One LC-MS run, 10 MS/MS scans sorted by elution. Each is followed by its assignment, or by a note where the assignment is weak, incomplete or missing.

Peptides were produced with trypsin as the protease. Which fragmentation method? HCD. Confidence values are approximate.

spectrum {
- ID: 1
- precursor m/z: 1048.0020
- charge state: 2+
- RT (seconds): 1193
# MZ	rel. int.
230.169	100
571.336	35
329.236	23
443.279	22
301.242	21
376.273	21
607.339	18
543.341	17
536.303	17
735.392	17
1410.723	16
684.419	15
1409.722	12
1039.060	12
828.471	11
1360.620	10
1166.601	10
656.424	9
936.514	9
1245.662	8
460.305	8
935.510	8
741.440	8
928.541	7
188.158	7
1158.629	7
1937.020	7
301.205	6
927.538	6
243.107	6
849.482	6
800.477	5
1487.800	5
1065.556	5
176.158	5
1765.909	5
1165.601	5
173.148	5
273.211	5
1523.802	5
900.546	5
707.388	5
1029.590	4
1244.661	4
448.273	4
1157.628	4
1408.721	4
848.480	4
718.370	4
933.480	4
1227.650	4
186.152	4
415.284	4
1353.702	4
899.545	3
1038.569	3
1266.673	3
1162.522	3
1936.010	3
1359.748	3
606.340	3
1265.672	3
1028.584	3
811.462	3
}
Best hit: (+229.16)-AFTGEPTPEITWSC(+57.02)GGR
Confidence: 0.80
Labelled peaks: 230.169 = tag ion, 273.211 = a1, 301.205 = b1, 448.273 = b2, 606.340 = b4, 933.480 = b7, 1162.522 = y10, 1360.620 = y12

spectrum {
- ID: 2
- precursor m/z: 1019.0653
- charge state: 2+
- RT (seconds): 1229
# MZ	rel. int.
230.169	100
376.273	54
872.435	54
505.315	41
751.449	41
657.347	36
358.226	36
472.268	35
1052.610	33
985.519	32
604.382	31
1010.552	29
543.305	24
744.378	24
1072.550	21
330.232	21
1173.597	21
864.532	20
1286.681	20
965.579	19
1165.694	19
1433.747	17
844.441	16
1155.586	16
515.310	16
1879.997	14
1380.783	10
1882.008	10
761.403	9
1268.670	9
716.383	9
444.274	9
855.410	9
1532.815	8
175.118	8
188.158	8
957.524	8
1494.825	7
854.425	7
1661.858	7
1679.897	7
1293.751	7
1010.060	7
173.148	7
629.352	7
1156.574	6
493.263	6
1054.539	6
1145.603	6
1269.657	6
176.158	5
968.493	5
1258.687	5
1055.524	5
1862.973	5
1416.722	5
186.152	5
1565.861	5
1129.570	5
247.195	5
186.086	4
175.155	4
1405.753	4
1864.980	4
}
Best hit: (+229.16)-QNANSQLSTLFVEK(+229.16)
Confidence: 0.99
Intensity explained: 91%
Labelled peaks: 186.086 = int(NA), 230.169 = tag ion, 330.232 = a1, 358.226 = b1, 376.273 = y1, 444.274 = a2, 472.268 = b2, 505.315 = y2, 515.310 = a3, 543.305 = b3, 604.382 = y3, 629.352 = a4, 657.347 = b4, 716.383 = a5, 744.378 = b5, 751.449 = y4, 844.441 = a6, 854.425 = b6-H2O, 855.410 = b6-NH3, 864.532 = y5, 872.435 = b6, 957.524 = a7, 965.579 = y6, 968.493 = b7-NH3, 985.519 = b7, 1010.060 = precursor-H2O(2+), 1010.552 = precursor-NH3(2+), 1052.610 = y7, 1054.539 = b8-H2O, 1055.524 = b8-NH3, 1072.550 = b8, 1145.603 = a9, 1155.586 = b9-H2O, 1156.574 = b9-NH3, 1165.694 = y8, 1173.597 = b9, 1258.687 = a10, 1268.670 = b10-H2O, 1269.657 = b10-NH3, 1286.681 = b10, 1293.751 = y9, 1380.783 = y10, 1405.753 = a11, 1416.722 = b11-NH3, 1433.747 = b11, 1494.825 = y11, 1532.815 = b12, 1565.861 = y12, 1661.858 = b13, 1679.897 = y13

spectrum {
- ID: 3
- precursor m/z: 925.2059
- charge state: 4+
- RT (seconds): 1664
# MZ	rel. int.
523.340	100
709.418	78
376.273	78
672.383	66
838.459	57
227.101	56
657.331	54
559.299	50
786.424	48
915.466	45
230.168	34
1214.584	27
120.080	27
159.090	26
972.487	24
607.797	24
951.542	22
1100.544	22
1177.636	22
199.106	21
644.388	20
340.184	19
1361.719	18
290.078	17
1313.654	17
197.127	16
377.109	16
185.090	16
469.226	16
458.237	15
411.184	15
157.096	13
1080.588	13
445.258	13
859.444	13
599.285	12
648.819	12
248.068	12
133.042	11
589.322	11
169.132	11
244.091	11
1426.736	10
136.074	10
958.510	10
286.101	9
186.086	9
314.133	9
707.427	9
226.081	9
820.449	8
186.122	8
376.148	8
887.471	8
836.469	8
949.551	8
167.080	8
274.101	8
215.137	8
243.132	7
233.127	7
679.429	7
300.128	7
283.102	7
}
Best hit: (+229.16)-SQNINEGQNVLFSC(+57.02)EISGEPSPEIEWFK(+229.16) picked at isotope +1
Confidence: 0.99
Intensity explained: 82%
Labelled peaks: 120.080 = immonium F, 133.042 = immonium C(cam), 157.096 = int(PS-CO), 159.090 = immonium W, 167.080 = int(PS-H2O), 185.090 = int(PS), 186.086 = int(GQ), 199.106 = int(EP-CO), 215.137 = int(EI-CO), 226.081 = int(NE-H2O), 227.101 = int(EP), 230.168 = tag ion, 243.132 = int(EI), 244.091 = int(NE), 248.068 = int(SC(+57.02)), 274.101 = int(SGE), 290.078 = int(C(+57.02)E), 300.128 = int(GQN), 314.133 = int(EPS), 340.184 = int(PEI), 376.273 = y1, 377.109 = int(SC(+57.02)E), 411.184 = int(EPSP), 445.258 = b2, 469.226 = int(PEIE), 523.340 = y2, 559.299 = b3, 589.322 = y7(2+), 644.388 = a4, 672.383 = b4, 709.418 = y3, 786.424 = b5, 820.449 = y4-H2O, 838.459 = y4, 887.471 = a6, 915.466 = b6, 951.542 = y5, 972.487 = b7, 1080.588 = y6, 1100.544 = b8, 1177.636 = y7, 1214.584 = b9, 1313.654 = b10, 1361.719 = y9, 1426.736 = b11

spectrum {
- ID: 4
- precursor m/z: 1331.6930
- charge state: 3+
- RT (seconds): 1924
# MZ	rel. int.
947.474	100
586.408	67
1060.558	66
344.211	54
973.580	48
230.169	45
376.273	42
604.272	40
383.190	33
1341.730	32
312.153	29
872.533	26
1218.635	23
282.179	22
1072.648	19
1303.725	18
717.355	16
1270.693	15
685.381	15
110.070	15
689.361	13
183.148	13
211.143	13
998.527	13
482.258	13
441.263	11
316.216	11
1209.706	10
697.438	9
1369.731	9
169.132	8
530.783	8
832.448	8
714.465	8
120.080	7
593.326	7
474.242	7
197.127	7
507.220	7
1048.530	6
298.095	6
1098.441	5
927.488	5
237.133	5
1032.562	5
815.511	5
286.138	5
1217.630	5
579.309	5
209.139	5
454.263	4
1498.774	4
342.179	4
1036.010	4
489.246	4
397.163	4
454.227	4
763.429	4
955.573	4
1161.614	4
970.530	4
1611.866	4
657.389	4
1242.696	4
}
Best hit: (+229.16)-NPPFFDIPLAPVDAVVGESADLEC(+57.02)HVTGTQPIK(+229.16) picked at isotope +1
Confidence: 0.99
Intensity explained: 87%
Labelled peaks: 110.070 = immonium H, 120.080 = immonium F, 169.132 = int(PV-CO), 183.148 = int(IP-CO), 197.127 = int(PV), 209.139 = int(HV-CO), 211.143 = int(IP), 230.169 = tag ion, 237.133 = int(HV), 282.179 = int(PLA), 286.138 = int(VDA), 298.095 = int(C(+57.02)H), 312.153 = int(PVD), 316.216 = a1, 342.179 = int(PPF), 344.211 = b1, 376.273 = y1, 383.190 = int(APVD), 397.163 = int(C(+57.02)HV), 441.263 = b2, 482.258 = int(PVDAV), 489.246 = int(PPFF), 507.220 = int(PFFD), 586.408 = y3, 593.326 = int(PLAPVD), 604.272 = int(PPFFD), 657.389 = a4, 685.381 = b4, 697.438 = y4-NH3, 714.465 = y4, 717.355 = int(PPFFDI), 815.511 = y5, 832.448 = b5, 872.533 = y6, 947.474 = b6, 955.573 = y7-H2O, 973.580 = y7, 1032.562 = a7, 1036.010 = y17(2+), 1060.558 = b7, 1072.648 = y8, 1209.706 = y9, 1242.696 = a9, 1270.693 = b9, 1341.730 = b10, 1369.731 = y10, 1498.774 = y11, 1611.866 = y12

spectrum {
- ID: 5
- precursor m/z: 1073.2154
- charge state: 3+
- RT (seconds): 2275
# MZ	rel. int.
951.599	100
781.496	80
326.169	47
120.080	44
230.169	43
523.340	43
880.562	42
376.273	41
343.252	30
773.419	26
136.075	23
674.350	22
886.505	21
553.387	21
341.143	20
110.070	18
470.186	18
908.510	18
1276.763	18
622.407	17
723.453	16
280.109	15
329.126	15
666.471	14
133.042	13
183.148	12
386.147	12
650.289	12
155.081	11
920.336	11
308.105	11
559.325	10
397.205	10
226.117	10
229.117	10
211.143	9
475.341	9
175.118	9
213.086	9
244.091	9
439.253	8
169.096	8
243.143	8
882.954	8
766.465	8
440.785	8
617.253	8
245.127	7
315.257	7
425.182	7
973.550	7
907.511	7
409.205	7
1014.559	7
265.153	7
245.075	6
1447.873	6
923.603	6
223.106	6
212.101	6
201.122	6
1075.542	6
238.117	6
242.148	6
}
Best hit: (+229.16)-LPIIDVAPLDIGAPDQEFGM(+15.99)DIGPAC(+57.02)FV picked at isotope +2
Confidence: 0.60
Competing matches: (+229.16)-LPIIDVAPLDIGAP(+15.99)DQEFGMDIGPAC(+57.02)FV picked at isotope +2 - 0.25
Labelled peaks (top candidate): 120.080 = immonium F, 133.042 = immonium C(cam), 226.117 = int(GAP), 230.169 = tag ion, 242.148 = int(IGA), 265.153 = y2, 315.257 = a1, 326.169 = int(PLD), 329.126 = int(PAC(+57.02)), 341.143 = int(PDQ), 343.252 = b1, 386.147 = int(GPAC(+57.02)), 397.205 = int(APLD), 425.182 = y3, 439.253 = int(PIID), 470.186 = int(PDQE), 553.387 = b3, 617.253 = int(PDQEF), 650.289 = y6, 666.471 = b4, 781.496 = b5, 880.562 = b6, 923.603 = a7, 951.599 = b7, 1276.763 = b10

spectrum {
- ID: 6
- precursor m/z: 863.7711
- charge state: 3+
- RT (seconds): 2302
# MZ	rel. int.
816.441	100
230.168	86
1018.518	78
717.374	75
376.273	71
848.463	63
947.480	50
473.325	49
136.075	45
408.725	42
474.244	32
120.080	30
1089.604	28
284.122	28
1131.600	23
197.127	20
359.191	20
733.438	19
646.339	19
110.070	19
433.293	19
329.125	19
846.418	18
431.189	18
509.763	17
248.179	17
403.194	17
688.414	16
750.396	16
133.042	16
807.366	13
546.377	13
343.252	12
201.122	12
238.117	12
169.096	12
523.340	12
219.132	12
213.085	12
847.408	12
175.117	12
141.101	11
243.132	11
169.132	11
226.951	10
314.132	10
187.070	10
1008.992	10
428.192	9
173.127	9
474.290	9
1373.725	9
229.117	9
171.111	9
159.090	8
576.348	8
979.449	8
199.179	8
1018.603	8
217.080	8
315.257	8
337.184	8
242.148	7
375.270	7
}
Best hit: (+229.16)-MGVEAVMALLEGTPDTPAC(+57.02)VVSL
Confidence: 0.90
Intensity explained: 38%
Labelled peaks: 133.042 = immonium C(cam), 201.122 = y2-H2O, 219.132 = y2, 230.168 = tag ion, 314.132 = int(TPD), 329.125 = int(PAC(+57.02)), 428.192 = int(PAC(+57.02)V), 431.189 = int(EAVM), 646.339 = b4, 717.374 = b5, 816.441 = b6, 947.480 = b7, 1018.518 = b8, 1131.600 = b9, 1373.725 = b11

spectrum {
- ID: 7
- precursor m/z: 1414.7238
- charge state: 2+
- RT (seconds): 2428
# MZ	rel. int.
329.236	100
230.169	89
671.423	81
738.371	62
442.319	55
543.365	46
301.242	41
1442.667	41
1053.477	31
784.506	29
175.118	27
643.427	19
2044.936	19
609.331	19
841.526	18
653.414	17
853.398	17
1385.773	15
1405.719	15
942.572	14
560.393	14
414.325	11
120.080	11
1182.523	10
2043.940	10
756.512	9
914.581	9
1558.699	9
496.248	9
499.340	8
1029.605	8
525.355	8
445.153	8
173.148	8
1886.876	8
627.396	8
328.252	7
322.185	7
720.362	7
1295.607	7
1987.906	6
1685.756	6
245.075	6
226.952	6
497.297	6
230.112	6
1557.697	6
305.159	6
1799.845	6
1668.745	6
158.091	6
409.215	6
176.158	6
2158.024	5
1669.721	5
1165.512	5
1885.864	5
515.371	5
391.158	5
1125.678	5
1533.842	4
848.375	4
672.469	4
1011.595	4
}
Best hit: (+229.16)-VLTQIGTSIQDFIEAEDELSSFR picked at isotope +1
Confidence: 0.99
Intensity explained: 89%
Labelled peaks: 120.080 = immonium F, 158.091 = y1-NH3, 175.118 = y1, 230.112 = int(TQ), 230.169 = tag ion, 245.075 = int(ED), 301.242 = a1, 305.159 = y2-NH3, 322.185 = y2, 329.236 = b1, 391.158 = int(QDF), 409.215 = y3, 414.325 = a2, 442.319 = b2, 445.153 = int(EAED), 496.248 = y4, 515.371 = a3, 525.355 = b3-H2O, 543.365 = b3, 609.331 = y5, 643.427 = a4, 653.414 = b4-H2O, 671.423 = b4, 720.362 = y6-H2O, 738.371 = y6, 756.512 = a5, 784.506 = b5, 841.526 = b6, 853.398 = y7, 914.581 = a7, 942.572 = b7, 1011.595 = b8-H2O, 1029.605 = b8, 1053.477 = y9, 1182.523 = y10, 1295.607 = y11, 1385.773 = b11, 1405.719 = precursor-NH3(2+), 1442.667 = y12, 1557.697 = y13, 1558.699 = y13 isotope, 1685.756 = y14, 1885.864 = y16, 1886.876 = y16 isotope, 2043.940 = y18, 2044.936 = y18 isotope

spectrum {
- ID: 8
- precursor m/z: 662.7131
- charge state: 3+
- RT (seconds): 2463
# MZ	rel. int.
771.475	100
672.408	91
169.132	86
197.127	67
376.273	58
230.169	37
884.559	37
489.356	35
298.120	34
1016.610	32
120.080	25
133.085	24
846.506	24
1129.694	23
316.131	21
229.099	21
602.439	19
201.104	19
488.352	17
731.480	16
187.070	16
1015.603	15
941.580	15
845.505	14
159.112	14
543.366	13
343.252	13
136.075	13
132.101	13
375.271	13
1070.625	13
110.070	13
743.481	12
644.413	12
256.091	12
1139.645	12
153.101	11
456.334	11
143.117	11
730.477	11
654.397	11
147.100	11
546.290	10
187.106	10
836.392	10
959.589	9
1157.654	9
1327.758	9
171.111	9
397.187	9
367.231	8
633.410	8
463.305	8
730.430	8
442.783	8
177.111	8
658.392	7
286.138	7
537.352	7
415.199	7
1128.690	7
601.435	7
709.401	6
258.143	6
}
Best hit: (+229.16)-LISEVIGESLGIPMSVL
Confidence: 0.99
Intensity explained: 39%
Labelled peaks: 132.101 = y1, 230.169 = tag ion, 258.143 = int(SLG), 298.120 = int(PMS-H2O), 316.131 = int(PMS), 343.252 = b1, 415.199 = int(PMSV), 456.334 = b2, 543.366 = b3, 546.290 = y5, 644.413 = a4, 654.397 = b4-H2O, 672.408 = b4, 743.481 = a5, 771.475 = b5, 884.559 = b6, 941.580 = b7, 1070.625 = b8, 1139.645 = b9-H2O, 1157.654 = b9, 1327.758 = b11

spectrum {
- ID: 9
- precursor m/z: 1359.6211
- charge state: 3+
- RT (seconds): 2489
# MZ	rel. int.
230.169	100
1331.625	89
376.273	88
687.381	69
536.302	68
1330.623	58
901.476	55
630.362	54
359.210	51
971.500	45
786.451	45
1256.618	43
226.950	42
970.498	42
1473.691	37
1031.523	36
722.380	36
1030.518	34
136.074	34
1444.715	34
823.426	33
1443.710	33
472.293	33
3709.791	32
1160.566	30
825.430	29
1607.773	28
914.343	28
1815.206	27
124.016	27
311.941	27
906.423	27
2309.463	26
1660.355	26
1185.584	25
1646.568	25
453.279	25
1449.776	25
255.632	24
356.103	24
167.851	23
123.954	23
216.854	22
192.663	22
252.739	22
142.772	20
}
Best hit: (+229.16)-EISAGVDEQGN(+0.98)IYLGFDC(+57.02)QEM(+15.99)TDASQFTWC(+57.02)K(+229.16) picked at isotope +2
Confidence: 0.75
Competing matches: (+229.16)-EISAGVDEQ(+0.98)GNIYLGFDC(+57.02)QEM(+15.99)TDASQFTWC(+57.02)K(+229.16) picked at isotope +2 - 0.10
Labelled peaks (top candidate): 136.074 = immonium Y, 230.169 = tag ion, 359.210 = b1, 376.273 = y1, 472.293 = b2, 536.302 = y2, 630.362 = b4, 687.381 = b5, 722.380 = y3, 786.451 = b6, 823.426 = y4, 901.476 = b7, 970.498 = y5, 971.500 = y5 isotope, 1030.518 = b8, 1031.523 = b8 isotope, 1185.584 = y7, 1256.618 = y8, 1330.623 = b11, 1331.625 = b11 isotope, 1443.710 = b12, 1444.715 = b12 isotope

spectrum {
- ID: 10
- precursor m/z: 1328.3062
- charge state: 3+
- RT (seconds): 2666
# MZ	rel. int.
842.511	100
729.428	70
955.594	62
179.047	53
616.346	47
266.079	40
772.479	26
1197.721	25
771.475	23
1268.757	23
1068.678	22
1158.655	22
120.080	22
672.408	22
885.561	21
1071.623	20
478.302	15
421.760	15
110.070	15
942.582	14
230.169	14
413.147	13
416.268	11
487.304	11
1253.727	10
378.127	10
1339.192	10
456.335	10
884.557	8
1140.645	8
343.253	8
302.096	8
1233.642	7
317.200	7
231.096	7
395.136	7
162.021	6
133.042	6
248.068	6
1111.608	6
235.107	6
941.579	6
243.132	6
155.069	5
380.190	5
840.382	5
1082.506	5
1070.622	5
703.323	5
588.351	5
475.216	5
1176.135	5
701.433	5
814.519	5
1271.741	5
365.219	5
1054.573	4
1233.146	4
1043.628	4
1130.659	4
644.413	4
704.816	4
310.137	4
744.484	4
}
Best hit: (+229.16)-SVAELLIIEAPTEFVEHLEDQTVTEFDDAVFSC(+57.02)
Confidence: 0.90
Intensity explained: 68%
Labelled peaks: 110.070 = immonium H, 120.080 = immonium F, 133.042 = immonium C(cam), 179.047 = y1, 230.169 = tag ion, 231.096 = int(TE), 235.107 = int(FS), 243.132 = int(EL), 248.068 = y2-H2O, 266.079 = y2, 302.096 = int(DDA), 317.200 = b1, 378.127 = int(FDD), 380.190 = int(EHL), 395.136 = y3-H2O, 413.147 = y3, 416.268 = b2, 475.216 = int(PTEF), 487.304 = b3, 588.351 = a4, 616.346 = b4, 701.433 = a5, 703.323 = int(PTEFVE), 729.428 = b5, 814.519 = a6, 842.511 = b6, 955.594 = b7, 1054.573 = b17(2+), 1068.678 = b8, 1197.721 = b9, 1233.146 = b20(2+), 1233.642 = b20(2+) isotope, 1268.757 = b10, 1339.192 = b22-NH3(2+)